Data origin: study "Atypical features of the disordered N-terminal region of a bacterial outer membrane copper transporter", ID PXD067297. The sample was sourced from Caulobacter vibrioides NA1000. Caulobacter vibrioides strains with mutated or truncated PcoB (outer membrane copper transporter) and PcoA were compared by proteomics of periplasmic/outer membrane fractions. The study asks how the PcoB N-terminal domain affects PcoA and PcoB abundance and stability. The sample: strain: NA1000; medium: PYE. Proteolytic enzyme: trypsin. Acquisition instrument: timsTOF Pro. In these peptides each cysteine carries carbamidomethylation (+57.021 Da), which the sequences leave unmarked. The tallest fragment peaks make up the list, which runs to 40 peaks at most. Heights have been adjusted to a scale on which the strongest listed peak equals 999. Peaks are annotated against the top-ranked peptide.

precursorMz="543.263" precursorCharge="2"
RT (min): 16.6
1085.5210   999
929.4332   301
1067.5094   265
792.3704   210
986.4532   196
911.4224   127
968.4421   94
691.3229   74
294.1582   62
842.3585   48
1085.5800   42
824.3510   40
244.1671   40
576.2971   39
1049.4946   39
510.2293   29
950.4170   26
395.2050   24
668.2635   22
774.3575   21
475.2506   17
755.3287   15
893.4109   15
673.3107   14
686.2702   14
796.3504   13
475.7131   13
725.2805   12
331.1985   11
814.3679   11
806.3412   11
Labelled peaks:
244.1671: y2
294.1582: b3
331.1985: y3
395.2050: b4
475.2506: y5
510.2293: b5
576.2971: y6
673.3107: y7-H2O
691.3229: y7
755.3287: b8
774.3575: y8-H2O
792.3704: y8
814.3679: a9
824.3510: b9-H2O
842.3585: b9
911.4224: y9-H2O
929.4332: y9
968.4421: y10-H2O
986.4532: y10
1085.5210: precursor
Peptide candidates:
1. VGHTDTSGSPK [99%]
Mods: none; Monoisotopic mass: 1084.5149 Da; Matched intensity: 83%; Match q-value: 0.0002; Protein: Outer membrane protein (CCNA_03609, A0A0H3CCM9); Protein's organism: Caulobacter vibrioides; Observed mass: 1084.511 Da